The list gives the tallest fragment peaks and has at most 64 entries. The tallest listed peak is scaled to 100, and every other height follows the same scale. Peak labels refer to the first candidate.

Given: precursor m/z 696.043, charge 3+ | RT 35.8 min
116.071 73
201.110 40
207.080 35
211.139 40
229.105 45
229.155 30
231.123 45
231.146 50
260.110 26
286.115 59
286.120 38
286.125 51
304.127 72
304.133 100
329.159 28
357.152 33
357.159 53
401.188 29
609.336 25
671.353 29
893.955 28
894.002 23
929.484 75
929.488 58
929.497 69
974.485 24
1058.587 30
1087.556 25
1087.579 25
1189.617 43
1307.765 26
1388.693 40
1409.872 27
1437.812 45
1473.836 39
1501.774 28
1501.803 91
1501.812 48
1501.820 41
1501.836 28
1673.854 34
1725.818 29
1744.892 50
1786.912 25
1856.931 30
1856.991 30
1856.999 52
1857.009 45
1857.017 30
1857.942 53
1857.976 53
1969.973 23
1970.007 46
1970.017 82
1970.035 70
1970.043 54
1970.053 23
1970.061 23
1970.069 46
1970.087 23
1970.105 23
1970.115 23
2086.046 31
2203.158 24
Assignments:
116.07  y1 +P
229.16  y2 +L
1058.59  b9
1189.62  b10 +M
1388.69  b12 +QA
1501.80  b13 +L
1786.91  b16 +PMG
893.96  b16++
1857.94  b17 +A
929.48  b17++
211.14  y2-H2O
1437.81  b13-CH4SO
Potential peptides:
- KM(ox)RMATPLLMQALPMGALP (35%)
- KMRM(ox)ATPLLMQALPMGALP (30%)
- KMRMATPLLM(ox)QALPMGALP (25%)
Same sequence; the site is what is uncertain.
From protein: HLA class II histocompatibility antigen gamma chain (CD74, P04233); Residues: 106-124; Protein's organism: Homo sapiens; Neutral mass: 2085.107 Da

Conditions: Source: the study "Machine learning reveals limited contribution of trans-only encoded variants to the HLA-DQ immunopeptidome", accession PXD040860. Derived from Homo sapiens. The sample: run type: fraction series; strain: IHW09023; material: HLA-homozygous B lymphoblastoid cells; medium: RPMI with 15% fetal bovine serum and sodium pyruvate; extract: HLA-DQ-bound peptides (SPVL3 antibody affinity eluate); fraction: RP-HPLC fraction 26. These peptides were analyzed without prior protease digestion. Data acquired on TripleTOF 5600.